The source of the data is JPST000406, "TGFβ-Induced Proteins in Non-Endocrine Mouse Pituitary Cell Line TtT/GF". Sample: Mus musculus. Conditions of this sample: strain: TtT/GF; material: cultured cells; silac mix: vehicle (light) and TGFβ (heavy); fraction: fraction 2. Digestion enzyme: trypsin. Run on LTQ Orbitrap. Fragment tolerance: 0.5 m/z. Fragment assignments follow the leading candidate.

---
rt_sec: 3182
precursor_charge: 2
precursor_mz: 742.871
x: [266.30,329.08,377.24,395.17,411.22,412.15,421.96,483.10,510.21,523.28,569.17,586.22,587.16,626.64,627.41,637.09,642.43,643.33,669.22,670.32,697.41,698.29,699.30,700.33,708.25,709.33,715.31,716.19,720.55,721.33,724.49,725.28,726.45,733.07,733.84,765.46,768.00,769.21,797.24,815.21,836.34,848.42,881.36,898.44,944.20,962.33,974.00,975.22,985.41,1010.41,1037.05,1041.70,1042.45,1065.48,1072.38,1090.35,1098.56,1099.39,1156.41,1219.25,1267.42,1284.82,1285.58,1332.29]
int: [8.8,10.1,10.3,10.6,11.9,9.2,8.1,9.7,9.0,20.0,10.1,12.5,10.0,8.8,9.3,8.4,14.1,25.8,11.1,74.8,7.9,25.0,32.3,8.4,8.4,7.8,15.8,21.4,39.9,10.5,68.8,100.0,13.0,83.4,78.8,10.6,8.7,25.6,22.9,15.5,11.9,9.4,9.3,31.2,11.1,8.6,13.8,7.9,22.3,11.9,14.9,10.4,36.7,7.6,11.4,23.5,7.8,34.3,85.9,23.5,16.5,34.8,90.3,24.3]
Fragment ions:
| m/z | ion |
|---|---|
| 266.30 | y2+ |
| 329.08 | b3+ |
| 395.17 | y3+ |
| 483.10 | b6-NH3+ |
| 523.28 | y4+ |
| 569.17 | b7-H2O+ |
| 643.33 | y12++ |
| 670.32 | y5+ |
| 698.29 | b8-H2O+ or y13-H2O++ |
| 716.19 | b8+ |
| 769.21 | y6+ |
| 797.24 | b9-H2O+ |
| 815.21 | b9+ |
| 881.36 | y7-NH3+ |
| 898.44 | y7+ |
| 944.20 | b10-H2O+ |
| 962.33 | b10+ |
| 985.41 | y8+ |
| 1042.45 | y9+ |
| 1072.38 | b11-H2O+ |
| 1090.35 | b11+ |
| 1099.39 | y10+ |
| 1156.41 | y11+ |
| 1219.25 | b12+ |
| 1267.42 | y12-H2O+ |
| 1285.58 | y12+ |
| 1332.29 | b13+ |
Peptide: AQEGGGSEVFQELK(+6.02) [0.99]
Formula: C57[13C]6H99N17O24 | Backbone bonds with an ion: 12 of 13 | Order not shown by the fragments: A1-Q2